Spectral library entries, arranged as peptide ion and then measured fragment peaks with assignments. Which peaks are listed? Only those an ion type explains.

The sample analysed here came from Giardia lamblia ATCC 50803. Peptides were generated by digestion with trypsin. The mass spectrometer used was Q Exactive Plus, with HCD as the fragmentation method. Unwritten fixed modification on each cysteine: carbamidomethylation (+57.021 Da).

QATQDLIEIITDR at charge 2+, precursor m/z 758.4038
172.108 34 a2+
175.119 71 y1+
182.093 32 b2-H2O+
183.077 14 b2-NH3+
187.144 12 internal-IT-CO
197.128 12 internal-IT-H2O
199.180 12 internal-LI-CO
200.103 52 b2+
201.123 20 internal-DL-CO
212.103 11 internal-TQ-H2O
215.139 33 internal-IT
227.176 13 internal-LI
229.119 15 internal-DL
230.113 28 internal-TQ
243.134 18 internal-IE
244.093 15 internal-QD
283.140 27 b3-H2O+
284.124 24 b3-NH3+
290.146 10 y2+
301.151 18 b3+
345.140 23 internal-TQD
391.194 44 y3+
411.198 10 b4-H2O+
412.184 11 b4-NH3+
504.278 42 y4+
526.225 21 b5-H2O+
527.209 61 b5-NH3+
617.363 40 y5+
639.308 10 b6-H2O+
640.294 24 b6-NH3+
746.405 96 y6+
749.400 100 precursor-H2O++
859.489 93 y7+
972.571 50 y8+
1087.601 63 y9+
1215.659 32 y10+
1316.706 54 y11+
Est. probability: 0.99